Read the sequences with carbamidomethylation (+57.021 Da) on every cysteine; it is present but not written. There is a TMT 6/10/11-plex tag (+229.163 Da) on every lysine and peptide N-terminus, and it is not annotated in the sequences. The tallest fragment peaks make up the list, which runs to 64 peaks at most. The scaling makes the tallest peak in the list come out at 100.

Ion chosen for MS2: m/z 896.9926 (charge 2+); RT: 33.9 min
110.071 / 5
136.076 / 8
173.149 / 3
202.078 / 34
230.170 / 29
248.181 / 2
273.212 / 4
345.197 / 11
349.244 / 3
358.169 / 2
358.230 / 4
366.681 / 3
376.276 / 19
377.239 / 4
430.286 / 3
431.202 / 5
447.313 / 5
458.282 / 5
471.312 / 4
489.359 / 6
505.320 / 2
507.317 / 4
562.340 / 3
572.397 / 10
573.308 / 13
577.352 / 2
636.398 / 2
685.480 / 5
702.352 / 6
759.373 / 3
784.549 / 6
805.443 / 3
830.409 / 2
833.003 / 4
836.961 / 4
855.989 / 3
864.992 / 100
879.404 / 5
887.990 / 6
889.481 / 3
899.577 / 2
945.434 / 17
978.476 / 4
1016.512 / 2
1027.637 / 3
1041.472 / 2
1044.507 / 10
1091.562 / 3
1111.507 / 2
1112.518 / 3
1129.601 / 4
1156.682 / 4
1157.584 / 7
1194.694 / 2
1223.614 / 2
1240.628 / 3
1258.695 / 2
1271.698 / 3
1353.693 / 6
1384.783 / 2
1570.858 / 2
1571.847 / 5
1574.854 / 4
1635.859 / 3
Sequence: DIDEGADVIM[Oxidation]IK
Confidence: secure, 99%
Mods: oxidation on M10
Elemental formula: C72[13C]8H135N15[15N]2O26S
Calculated monoisotopic mass: 1791.9694 Da
Precursor error: +0.7 ppm
Explained intensity: 64%
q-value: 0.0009
Source protein: Delta-aminolevulinic acid dehydratase (hemB, A0AAD1DWB5)
Protein positions: 242-253
Peaks accounted for: precursor-CH4SO++ 864.992, whole tag 230.170, y1+ 376.276, b7+ 945.434, b3+ 573.308, b1+ 345.197, b8+ 1044.507, y3-CH4SO+ 572.397, b9+ 1157.584, y2+ 489.359, y5-CH4SO+ 784.549, b4+ 702.352, precursor-H2O++ 887.990, y4-CH4SO+ 685.480, b2+ 458.282, a9+ 1129.601, y9-CH4SO+ 1156.682, b5+ 759.373, y8-CH4SO+ 1027.637, b10-CH4SO+ 1240.628, y10-CH4SO+ 1271.698, a2+ 430.286, b6+ 830.409, y3+ 636.398, y11-CH4SO+ 1384.783, a8+ 1016.512, y6-CH4SO+ 899.577

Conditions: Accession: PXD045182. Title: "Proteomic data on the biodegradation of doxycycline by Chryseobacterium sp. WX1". This sample is of Chryseobacterium sp. P567 origin. Recorded for this sample: strain: WX1; material: cells; time: 24 h; medium: doxycycline degradation medium. The sample was digested using trypsin. MS/MS on Orbitrap Exploris 480, fragmentation by HCD.